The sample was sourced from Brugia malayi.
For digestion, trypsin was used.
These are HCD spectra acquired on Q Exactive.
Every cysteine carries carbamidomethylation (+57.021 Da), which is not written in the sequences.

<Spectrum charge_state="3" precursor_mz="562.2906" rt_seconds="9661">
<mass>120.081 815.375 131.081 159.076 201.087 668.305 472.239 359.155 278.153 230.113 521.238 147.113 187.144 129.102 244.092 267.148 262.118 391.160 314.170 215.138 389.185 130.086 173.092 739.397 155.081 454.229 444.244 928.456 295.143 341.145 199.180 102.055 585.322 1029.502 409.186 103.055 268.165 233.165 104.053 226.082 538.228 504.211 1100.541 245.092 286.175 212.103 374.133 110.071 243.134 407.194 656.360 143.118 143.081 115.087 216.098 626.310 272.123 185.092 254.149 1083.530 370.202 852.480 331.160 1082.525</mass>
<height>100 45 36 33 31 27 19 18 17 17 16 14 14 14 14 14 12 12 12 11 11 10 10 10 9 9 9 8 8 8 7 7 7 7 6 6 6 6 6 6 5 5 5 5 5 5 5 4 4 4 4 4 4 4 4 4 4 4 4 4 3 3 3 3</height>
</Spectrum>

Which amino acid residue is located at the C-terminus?
Lysine, K.

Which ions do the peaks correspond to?
y1 (147.113), y2 (278.153), y3 (407.194), y4 (521.238), y5 (668.305), y6 (815.375), y7 (928.456), y8 (1029.502), y9 (1100.541), b2 (159.076), b3 (230.113), b4 (359.155), b5 (472.239), b6 (585.322), b7 (656.360), y1-H2O (129.102), y1-NH3 (130.086), y3-H2O (389.185), y4-NH3 (504.211), y9-H2O (1082.525), b3-H2O (212.103), b4-H2O (341.145), b5-H2O (454.229), b8-H2O (739.397), b9-H2O (852.480), a2 (131.081), a4 (331.160), a5 (444.244), int(AA-CO) (115.087), int(AA) (143.081), int(AT-H2O) (155.081), int(AT) (173.092), int(TL-CO) (187.144), int(AE) (201.087), int(TL) (215.138), int(NE-CO) (216.098), int(NE-H2O) (226.082), int(EI) (243.134), int(NE) (244.092), int(FN) (262.118), int(FF-CO) (267.148), int(IAT-H2O) (268.165), int(AAE) (272.123), int(IAT) (286.175), int(FF) (295.143), int(AEI) (314.170), int(FNE) (391.160), int(FFN) (409.186), int(FFNE) (538.228), immonium E (102.055), immonium M (104.053), immonium F (120.081), y9-H2O M+1 (1083.530)

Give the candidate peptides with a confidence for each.
#1 SAAEIIATLFFNEMK [99%]

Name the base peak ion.
m/z 120.081 is labelled immonium F, which refers to the immonium ion of phenylalanine.

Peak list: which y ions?
y1, y2, y3, y4, y5, y6, y7, y8 and y9.